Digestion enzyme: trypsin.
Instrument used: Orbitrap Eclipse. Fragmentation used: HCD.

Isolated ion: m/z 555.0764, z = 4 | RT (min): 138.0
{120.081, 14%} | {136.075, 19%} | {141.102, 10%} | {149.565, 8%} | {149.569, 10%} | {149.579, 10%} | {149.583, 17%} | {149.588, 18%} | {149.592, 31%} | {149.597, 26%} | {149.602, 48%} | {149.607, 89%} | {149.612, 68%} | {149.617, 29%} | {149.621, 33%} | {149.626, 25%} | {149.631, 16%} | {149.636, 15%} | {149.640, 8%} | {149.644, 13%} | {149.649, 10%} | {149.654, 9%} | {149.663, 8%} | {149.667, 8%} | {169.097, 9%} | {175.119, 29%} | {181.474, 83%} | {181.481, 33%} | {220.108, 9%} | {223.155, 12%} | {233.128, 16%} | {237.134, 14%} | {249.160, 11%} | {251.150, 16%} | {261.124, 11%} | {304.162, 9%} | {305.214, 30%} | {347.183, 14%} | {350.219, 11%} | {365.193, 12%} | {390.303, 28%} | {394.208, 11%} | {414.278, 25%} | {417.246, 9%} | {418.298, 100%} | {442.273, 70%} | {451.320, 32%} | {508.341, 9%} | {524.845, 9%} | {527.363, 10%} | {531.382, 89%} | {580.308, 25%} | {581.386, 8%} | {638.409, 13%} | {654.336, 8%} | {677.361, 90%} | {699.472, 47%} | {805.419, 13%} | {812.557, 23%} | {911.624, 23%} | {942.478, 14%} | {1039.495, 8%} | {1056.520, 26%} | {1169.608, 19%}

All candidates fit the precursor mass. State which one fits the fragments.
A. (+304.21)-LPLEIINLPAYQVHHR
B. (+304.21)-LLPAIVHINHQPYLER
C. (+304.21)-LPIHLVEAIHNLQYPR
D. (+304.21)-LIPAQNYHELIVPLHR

(B)

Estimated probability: 99%
Peaks accounted for: 175.119 [y1] | 304.162 [y2] | 417.246 [y3] | 580.308 [y4] | 677.361 [y5] | 805.419 [y6] | 942.478 [y7] | 1056.520 [y8] | 1169.608 [y9] | 418.298 [b1] | 531.382 [b2] | 699.472 [b4] | 812.557 [b5] | 911.624 [b6] | 524.845 [b7(2+)] | 581.386 [b8(2+)] | 638.409 [b9(2+)] | 394.208 [y6-18(2+)] | 1039.495 [y8-17] | 390.303 [a1] | 350.219 [internal IVH] | 365.193 [internal HIN] | 136.075 [imm(Y)] | 305.214 [cleaved tag]